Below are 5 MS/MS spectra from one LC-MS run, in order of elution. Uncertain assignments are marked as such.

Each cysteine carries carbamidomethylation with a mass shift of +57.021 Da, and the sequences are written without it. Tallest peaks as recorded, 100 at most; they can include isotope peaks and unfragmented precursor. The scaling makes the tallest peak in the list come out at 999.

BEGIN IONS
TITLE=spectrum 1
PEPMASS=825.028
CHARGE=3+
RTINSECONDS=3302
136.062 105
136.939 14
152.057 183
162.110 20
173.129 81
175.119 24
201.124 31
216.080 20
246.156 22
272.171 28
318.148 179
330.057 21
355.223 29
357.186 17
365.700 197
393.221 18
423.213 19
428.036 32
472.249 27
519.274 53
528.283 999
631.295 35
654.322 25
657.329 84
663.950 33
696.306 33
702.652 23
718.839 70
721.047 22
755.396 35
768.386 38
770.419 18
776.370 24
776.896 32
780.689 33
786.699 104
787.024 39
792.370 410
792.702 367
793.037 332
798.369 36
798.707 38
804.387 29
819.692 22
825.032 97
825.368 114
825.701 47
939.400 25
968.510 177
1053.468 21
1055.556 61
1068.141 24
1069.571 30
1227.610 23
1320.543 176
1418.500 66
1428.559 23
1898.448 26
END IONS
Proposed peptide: SLAPDRS[+79.9663]DDEHDPLDNTSRPR
Confidence: 0.80
Not ruled out: S[+79.9663]LAPDRSDDEHDPLDNTSRPR [0.05]
Fragment ions (best match):
a2: 173.129
y1: 175.119
b2: 201.124
y2: 272.171
y6-NH3²⁺: 357.186
y6²⁺: 365.700
y7²⁺: 423.213
y9-H2O²⁺: 519.274
y9²⁺: 528.283
y11²⁺: 654.322
y12²⁺: 718.839
y13²⁺: 776.370
p-H3PO4³⁺: 792.370
p-H3PO4³⁺ 13C: 792.702
p-H3PO4³⁺ 13C2: 793.037
p³⁺: 825.032
p³⁺ 13C: 825.368
p³⁺ 13C2: 825.701
b9-H3PO4: 939.400
y9: 1055.556
b12-H3PO4: 1320.543
b12: 1418.500

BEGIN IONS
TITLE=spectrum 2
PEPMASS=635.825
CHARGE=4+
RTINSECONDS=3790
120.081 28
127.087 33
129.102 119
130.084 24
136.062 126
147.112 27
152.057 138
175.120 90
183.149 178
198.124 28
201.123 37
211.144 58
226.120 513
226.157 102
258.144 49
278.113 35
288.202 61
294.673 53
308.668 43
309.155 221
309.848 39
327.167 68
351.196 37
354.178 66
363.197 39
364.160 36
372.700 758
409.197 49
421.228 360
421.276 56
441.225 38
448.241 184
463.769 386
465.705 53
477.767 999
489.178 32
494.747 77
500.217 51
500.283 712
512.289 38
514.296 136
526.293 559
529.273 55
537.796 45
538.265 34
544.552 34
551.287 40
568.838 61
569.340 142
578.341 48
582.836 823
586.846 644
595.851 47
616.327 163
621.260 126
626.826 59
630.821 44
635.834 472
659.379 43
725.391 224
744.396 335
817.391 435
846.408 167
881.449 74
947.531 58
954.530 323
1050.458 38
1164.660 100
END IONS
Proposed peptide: RPGHPAQPLPLPQTASS[+79.9663]PQPQQK
Confidence: 0.80
Not ruled out: RPGHPAQPLPLPQTAS[+79.9663]SPQPQQK [0.20]
Fragment ions (best match):
y1-H2O: 129.102
y1-NH3: 130.084
y1: 147.112
int PL-CO: 183.149
int QP-CO: 198.124
int PL: 211.144
int QP: 226.120
y2-NH3: 258.144
b6²⁺: 308.668
int PQT-H2O: 309.155
int PQT: 327.167
b10³⁺: 351.196
int QPQ: 354.178
y6²⁺: 363.197
b7²⁺: 372.700
b8²⁺: 421.228
y8-H3PO4²⁺: 441.225
b4: 448.241
b9²⁺: 477.767
y4: 500.283
b10²⁺: 526.293
b11²⁺: 582.836
b6: 616.327
y6: 725.391
b7: 744.396
y8-H3PO4: 881.449
b9: 954.530
y9: 1050.458
b11: 1164.660

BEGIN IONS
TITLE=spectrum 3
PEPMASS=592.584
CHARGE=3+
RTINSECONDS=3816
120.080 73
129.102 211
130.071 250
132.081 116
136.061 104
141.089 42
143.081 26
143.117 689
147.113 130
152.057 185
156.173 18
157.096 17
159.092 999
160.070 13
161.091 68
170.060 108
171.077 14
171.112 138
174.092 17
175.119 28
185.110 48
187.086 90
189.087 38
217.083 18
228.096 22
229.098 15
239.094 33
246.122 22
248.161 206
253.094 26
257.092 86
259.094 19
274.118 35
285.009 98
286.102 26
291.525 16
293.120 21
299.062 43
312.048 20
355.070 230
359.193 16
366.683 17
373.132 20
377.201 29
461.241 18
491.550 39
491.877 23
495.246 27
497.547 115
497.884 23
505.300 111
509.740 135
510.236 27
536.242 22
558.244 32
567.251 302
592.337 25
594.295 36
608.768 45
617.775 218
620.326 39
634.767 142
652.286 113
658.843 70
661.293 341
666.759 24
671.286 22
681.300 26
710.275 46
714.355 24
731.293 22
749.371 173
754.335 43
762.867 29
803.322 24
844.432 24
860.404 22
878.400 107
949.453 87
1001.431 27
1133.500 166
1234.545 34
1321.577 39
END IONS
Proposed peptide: GLWSTDS[+79.9663]AEEDKETK
Confidence: 0.98
Elemental formula: C71H111N18O33P
Bond coverage: 11 of 14
Fragment ions:
y1-H2O: 129.102
a2: 143.117
y1: 147.113
imm(W): 159.092
int ST-CO: 161.091
int ST-H2O: 171.077
b2: 171.112
int ST: 189.087
int TD: 217.083
int WS-CO: 246.122
y2: 248.161
int EE: 259.094
int WS: 274.118
y3-H2O: 359.193
y3: 377.201
y4: 505.300
y9-H3PO4²⁺: 509.740
y10-H3PO4²⁺: 567.251
y11-H3PO4²⁺: 617.775
y5: 620.326
y12-H3PO4²⁺: 661.293
y11²⁺: 666.759
y12²⁺: 710.275
y6: 749.371
y13-H3PO4²⁺: 754.335
y13²⁺: 803.322
y7-H2O: 860.404
y7: 878.400
y8: 949.453
y10-H3PO4: 1133.500
y11-H3PO4: 1234.545
y12-H3PO4: 1321.577

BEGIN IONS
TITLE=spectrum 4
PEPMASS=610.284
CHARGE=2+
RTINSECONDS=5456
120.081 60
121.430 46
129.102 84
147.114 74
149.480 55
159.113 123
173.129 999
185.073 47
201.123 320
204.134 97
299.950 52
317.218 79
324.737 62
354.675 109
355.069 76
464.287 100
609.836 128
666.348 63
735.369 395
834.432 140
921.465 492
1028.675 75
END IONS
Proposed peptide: SLSVS[+79.9663]SDFLGK
Confidence: 0.85
Not ruled out: SLSVSS[+79.9663]DFLGK [0.15]
Elemental formula: C50H83N12O21P
Bond coverage: 6 of 10
Fragment ions (best match):
imm(F): 120.081
y1-H2O: 129.102
y1: 147.114
a2: 173.129
b2: 201.123
y2: 204.134
y3: 317.218
y4: 464.287
y6: 666.348
y7-H3PO4: 735.369
y8-H3PO4: 834.432
y9-H3PO4: 921.465

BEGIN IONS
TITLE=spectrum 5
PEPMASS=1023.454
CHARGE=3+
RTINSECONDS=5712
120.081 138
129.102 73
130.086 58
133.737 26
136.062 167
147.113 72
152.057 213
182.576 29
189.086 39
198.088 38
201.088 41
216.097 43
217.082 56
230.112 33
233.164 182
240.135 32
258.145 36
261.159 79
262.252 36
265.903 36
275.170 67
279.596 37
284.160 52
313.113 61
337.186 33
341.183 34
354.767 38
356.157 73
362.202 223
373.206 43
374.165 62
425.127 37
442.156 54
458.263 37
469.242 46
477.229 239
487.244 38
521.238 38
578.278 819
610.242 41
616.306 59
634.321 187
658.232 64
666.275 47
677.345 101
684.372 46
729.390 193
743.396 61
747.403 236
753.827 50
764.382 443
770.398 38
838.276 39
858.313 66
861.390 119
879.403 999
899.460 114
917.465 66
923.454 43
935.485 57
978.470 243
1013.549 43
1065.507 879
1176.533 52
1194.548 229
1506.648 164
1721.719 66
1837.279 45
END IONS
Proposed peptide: LFSGTQISTIAESEDS[+79.9663]QESVDSVTDSQK
Confidence: 0.85
Not ruled out: LFSGTQISTIAES[+79.9663]EDSQESVDSVTDSQK [0.10]
Elemental formula: C123H199N32O57P
Bond coverage: 15 of 27
Fragment ions (best match):
imm(F): 120.081
y1-H2O: 129.102
y1-NH3: 130.086
y1: 147.113
int ST: 189.086
int SQ-H2O: 198.088
int AE: 201.088
int SQ: 216.097
int ES: 217.082
y4-H2O²⁺: 230.112
a2: 233.164
y2-NH3: 258.145
b2: 261.159
y2: 275.170
y3: 362.202
int STIA: 373.206
int SGTQ: 374.165
y4: 477.229
y5: 578.278
b6-H2O: 616.306
b6: 634.321
y6: 677.345
b7-H2O: 729.390
b7: 747.403
y14-H3PO4²⁺: 753.827
y7: 764.382
y8-H2O: 861.390
y8: 879.403
b9-H2O: 917.465
b9: 935.485
y9: 978.470
y10: 1065.507
y11-H2O: 1176.533
y11: 1194.548
y14-H3PO4: 1506.648

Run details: organism=Homo sapiens. The sample: strain: Nalm-6; material: leukaemia cells isolated from co-culture; health: acute lymphoblastic leukaemia; medium: RPMI 1640 with 10% FBS; extract: phosphopeptides (TiO2 enrichment). Peptides were generated by digestion with trypsin. The spectra were recorded on Q Exactive.